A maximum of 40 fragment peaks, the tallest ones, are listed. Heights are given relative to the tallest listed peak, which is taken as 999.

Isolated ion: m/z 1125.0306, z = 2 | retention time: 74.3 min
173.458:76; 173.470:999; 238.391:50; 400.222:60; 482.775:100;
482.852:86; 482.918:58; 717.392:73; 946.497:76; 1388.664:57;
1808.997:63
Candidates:
1. TANLTGTDSPETDASASLQQNK (confidence 0.60)
Peaks accounted for: 400.222 (b4); 717.392 (y6); 946.497 (y9); 1388.664 (y13)

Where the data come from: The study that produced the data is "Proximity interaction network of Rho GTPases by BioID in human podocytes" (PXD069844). The sample is from Homo sapiens. The sample: material: immortalized podocytes, streptavidin pulldown; treatment: BioID bait Rac1; genotype: nucleotide-free mutant. Protein digestion was performed with trypsin. Spectrometer: Orbitrap Fusion.